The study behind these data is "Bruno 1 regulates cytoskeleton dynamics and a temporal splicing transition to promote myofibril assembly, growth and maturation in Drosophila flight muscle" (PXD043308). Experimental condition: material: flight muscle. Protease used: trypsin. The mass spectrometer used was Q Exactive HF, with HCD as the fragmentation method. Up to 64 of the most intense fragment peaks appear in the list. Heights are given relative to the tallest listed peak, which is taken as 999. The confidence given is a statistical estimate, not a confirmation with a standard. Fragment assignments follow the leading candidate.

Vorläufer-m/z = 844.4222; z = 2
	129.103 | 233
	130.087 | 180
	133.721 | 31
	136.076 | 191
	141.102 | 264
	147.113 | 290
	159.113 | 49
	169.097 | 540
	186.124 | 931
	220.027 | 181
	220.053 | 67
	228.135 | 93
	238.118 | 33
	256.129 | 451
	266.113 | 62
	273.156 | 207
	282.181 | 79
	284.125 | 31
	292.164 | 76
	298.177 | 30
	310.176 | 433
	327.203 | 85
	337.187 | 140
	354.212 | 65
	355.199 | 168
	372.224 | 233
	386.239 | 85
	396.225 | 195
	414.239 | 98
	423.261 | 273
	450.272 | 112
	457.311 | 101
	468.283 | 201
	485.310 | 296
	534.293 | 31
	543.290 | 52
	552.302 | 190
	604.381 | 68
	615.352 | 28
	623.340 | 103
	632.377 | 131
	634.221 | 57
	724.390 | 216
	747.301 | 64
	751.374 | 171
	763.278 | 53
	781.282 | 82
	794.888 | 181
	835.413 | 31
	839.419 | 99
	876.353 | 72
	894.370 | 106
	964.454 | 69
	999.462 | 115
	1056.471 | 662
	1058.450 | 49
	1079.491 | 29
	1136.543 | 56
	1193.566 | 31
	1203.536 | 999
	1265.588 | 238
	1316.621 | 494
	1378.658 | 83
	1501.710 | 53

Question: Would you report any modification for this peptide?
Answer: Yes. What should be reported: carbamidomethylation on K3 and carbamidomethylation on C7.

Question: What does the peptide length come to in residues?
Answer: 14 residues in total.

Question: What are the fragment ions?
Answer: 147.113 y1, 310.176 y2, 423.261 y3, 552.302 y4, 623.340 y5, 724.390 y6, 839.419 y7, 1056.471 y9, 1203.536 y10, 1316.621 y11, 751.374 y12^2+, 794.888 y13^2+, 372.224 b3, 485.310 b4, 632.377 b5, 964.454 b8, 1136.543 b10, 1265.588 b11, 1378.658 b12, 129.103 y1-H2O, 130.087 y1-NH3, 292.164 y2-H2O, 534.293 y4-H2O, 169.097 b2-H2O, 354.212 b3-H2O, 355.199 b3-NH3, 468.283 b4-NH3, 615.352 b5-NH3, 159.113 a2, 457.311 a4, 604.381 a5, 835.413 prec-H2O^2+, 273.156 SK[+57.0215] internal, 386.239 SK[+57.0215]L internal, 136.076 immonium Y

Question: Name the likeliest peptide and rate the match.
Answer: VSK[+57.0215]LFGC[+57.0215]DTAELYK
Conf.: fairly high

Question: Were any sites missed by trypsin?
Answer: None.